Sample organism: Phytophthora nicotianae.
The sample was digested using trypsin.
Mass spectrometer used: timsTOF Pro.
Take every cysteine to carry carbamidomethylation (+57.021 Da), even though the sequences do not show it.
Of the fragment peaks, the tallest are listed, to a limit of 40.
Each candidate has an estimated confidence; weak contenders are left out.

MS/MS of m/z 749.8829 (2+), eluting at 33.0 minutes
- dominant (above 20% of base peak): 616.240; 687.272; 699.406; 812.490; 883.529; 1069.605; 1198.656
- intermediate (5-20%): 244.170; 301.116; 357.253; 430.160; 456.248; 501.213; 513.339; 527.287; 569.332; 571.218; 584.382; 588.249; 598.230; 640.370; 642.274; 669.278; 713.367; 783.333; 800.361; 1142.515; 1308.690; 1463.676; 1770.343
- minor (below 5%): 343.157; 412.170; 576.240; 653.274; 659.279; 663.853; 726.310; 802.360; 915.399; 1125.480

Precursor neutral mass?
Evaluating 2 × (m/z − 1.00728) gives 1497.751 Da.

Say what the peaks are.
244.170 -> y2 +PK | 357.253 -> y3 +I | 513.339 -> y5 +GV | 584.382 -> y6 +A | 699.406 -> y7 +D | 812.490 -> y8 +I | 883.529 -> y9 +A | 1069.605 -> y10 +W | 1198.656 -> y11 +E | 663.853 -> y12++ +Q | 301.116 -> b3 +DGQ | 430.160 -> b4 +E | 616.240 -> b5 +W | 687.272 -> b6 +A | 800.361 -> b7 +I | 915.399 -> b8 +D | 1142.515 -> b11 +AGV | 1308.690 -> y12-H2O | 598.230 -> b5-H2O | 783.333 -> b7-NH3 | 1125.480 -> b11-NH3 | 659.279 -> a6 | 501.213 -> internal GQEW

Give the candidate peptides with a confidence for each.
DGQEWAIDAGVIPK, 0.99

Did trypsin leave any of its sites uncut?
No site was missed.